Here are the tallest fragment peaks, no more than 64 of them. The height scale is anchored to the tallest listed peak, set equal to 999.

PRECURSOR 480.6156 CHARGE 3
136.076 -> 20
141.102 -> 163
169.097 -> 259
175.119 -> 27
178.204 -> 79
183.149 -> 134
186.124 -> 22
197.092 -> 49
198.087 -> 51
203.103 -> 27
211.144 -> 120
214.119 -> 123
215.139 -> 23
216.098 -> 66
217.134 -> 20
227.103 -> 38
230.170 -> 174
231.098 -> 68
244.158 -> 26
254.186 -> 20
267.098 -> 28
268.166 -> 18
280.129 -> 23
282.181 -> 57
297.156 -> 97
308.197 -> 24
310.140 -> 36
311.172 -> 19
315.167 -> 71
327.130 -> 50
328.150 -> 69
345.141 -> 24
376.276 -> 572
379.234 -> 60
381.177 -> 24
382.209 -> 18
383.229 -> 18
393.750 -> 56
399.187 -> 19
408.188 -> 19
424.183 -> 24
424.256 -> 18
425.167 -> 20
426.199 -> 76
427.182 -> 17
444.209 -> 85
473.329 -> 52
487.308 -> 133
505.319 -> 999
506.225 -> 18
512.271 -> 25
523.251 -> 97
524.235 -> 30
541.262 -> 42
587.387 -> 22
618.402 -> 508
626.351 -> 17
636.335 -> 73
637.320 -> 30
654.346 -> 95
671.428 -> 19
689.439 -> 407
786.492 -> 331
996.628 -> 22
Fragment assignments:
int(PA-28)	141.102
int(PA)	169.097
int(PL-28)	183.149
a2	186.124
b2-17	197.092
int(NT-18)	198.087
int(TE-28)	203.103
int(PL)	211.144
b2	214.119
int(NT)	216.098
int(EP)	227.103
intact tag	230.170
int(TE)	231.098
y2-18^2	244.158
int(LPA)	282.181
b3-18	297.156
int(PLP)	308.197
int(TEP-18)	310.140
b3	315.167
int(NTE-18)	327.130
int(TEP)	328.150
int(NTE)	345.141
y1	376.276
int(PLPA)	379.234
y5^2	393.750
b4-18	426.199
b4-17	427.182
b4	444.209
y2-18	487.308
y2	505.319
b5-18	523.251
b5-17	524.235
b5	541.262
y3	618.402
a6	626.351
b6-18	636.335
b6-17	637.320
b6	654.346
y4-18	671.428
y4	689.439
y5	786.492
y7	996.628
Sequences that fit:
  VNTEPLPAIEK[TMT6plex]	99%
Intensity explained: 91%; Bond coverage: 9 of 10; Residues whose order the peaks leave open: V1-N2

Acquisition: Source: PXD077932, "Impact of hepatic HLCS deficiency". Organism(s): Mus musculus. Digestion: trypsin. The peptide ions were fragmented by HCD; the mass spectrometer was Orbitrap Fusion Lumos.